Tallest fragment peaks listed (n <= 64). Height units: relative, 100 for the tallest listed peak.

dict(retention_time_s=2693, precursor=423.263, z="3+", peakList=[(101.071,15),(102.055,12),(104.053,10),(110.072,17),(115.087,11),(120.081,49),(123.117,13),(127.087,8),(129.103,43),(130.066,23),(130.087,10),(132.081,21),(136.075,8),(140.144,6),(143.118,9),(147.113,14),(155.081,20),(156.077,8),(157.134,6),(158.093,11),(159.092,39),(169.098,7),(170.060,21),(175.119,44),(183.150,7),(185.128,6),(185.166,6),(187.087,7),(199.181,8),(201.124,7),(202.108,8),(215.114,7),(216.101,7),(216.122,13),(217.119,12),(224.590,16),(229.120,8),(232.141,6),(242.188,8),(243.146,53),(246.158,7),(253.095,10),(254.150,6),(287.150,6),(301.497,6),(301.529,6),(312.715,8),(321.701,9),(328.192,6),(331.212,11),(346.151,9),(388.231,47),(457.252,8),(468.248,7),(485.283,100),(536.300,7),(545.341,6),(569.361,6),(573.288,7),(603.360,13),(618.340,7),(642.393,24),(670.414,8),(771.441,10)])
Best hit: LKDLVTLPGVGR - secure
Mods: none
Chemical formula: C57H102N16O16
Theoretical neutral mass: 1266.7660 Da
Matched intensity: 33%
Bond coverage: 8 of 11
Neutral mass: 1266.767 Da
Residues whose order the peaks leave open: L1-K2, D3-V5
Fragment annotation:
mz,ion
485.283,y_5
243.146,y_5(2+)
388.231,y_4
175.119,y_1
158.093,y_1-NH3
331.212,y_3
242.188,b_2
670.414,b_6
215.114,y_2-NH3
569.361,b_5
254.150,internal-PGV
232.141,y_2

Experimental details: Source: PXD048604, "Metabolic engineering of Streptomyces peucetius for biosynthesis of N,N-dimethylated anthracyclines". The sample was sourced from Streptomyces peucetius subsp. caesius. Digestion of the proteins employed trypsin. Instrument: Q Exactive HF, HCD.